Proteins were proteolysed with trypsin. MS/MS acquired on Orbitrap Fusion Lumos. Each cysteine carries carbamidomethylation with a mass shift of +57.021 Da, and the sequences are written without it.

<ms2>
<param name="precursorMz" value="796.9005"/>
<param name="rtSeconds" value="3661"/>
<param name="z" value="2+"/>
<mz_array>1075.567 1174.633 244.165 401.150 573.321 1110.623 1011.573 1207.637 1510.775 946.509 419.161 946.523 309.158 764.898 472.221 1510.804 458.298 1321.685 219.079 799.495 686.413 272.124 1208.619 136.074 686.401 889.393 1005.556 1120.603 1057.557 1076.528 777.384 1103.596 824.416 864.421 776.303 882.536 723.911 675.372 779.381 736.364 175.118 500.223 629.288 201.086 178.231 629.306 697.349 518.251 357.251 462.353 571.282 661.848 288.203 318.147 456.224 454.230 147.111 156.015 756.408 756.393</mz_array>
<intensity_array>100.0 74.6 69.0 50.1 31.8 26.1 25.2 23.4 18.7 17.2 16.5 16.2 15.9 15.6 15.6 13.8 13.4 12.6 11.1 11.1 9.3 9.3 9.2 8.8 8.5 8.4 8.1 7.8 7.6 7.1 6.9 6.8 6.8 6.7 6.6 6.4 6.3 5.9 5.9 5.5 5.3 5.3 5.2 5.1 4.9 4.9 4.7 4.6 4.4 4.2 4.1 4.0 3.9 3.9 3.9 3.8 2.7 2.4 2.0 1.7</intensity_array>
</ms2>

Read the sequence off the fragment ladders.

For precursor m/z 796.9005 and charge 2+: neutral mass 1591.786 Da.

y series read C-terminus first; origin at water plus a proton (19.018):
y1 147.111: +128.093 = K
y2 244.165: +97.054 = P
y3 357.251: +113.086 = L/I
y4 458.298: +101.047 = T
y5 573.321: +115.023 = D
y6 686.413: +113.092 = L/I
y7 799.495: +113.082 = L/I
y8 946.523: +147.028 = M(+15.99)
y9 1075.567: +129.044 = E
y10 1174.633: +99.066 = V
y11 1321.685: +147.052 = M(+15.99)
The gap from the last y ion to the whole peptide (MH+) is 271.11, which corresponds to maybe D + R; order not shown

b series, read from the N-terminus, beginning at a proton (1.007):
b2 201.086: +200.079 = maybe A + E; order not shown
b3 272.124: +71.038 = A
b4 419.161: +147.037 = M(+15.99)

Sequence with mass gaps: (200.079 Da)AM(ox)VEM(ox)LLDTLPK. I and L are not distinguished.

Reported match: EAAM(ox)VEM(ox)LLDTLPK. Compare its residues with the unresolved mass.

- EA: calculated 200.080, observed 200.079
Its calculated mass is 1591.784 Da, and the precursor gives 1591.786.

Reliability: 99%
Peak assignments:
y9: 1075.567
y10: 1174.633
y2: 244.165
b4-H2O: 401.150
y5: 573.321
y9-CH4SO: 1011.573
b4: 419.161
y8: 946.523
prec-CH4SO++: 764.898
y4: 458.298
y11: 1321.685
int(AM(ox)): 219.079
y7: 799.495
y6: 686.413
b3: 272.124
b8-H2O: 889.393
y9-H2O: 1057.557
b7-H2O: 776.303
b5-H2O: 500.223
b2: 201.086
y3: 357.251
int(AM(ox)V): 318.147
b5-CH4SO: 454.230
y1: 147.111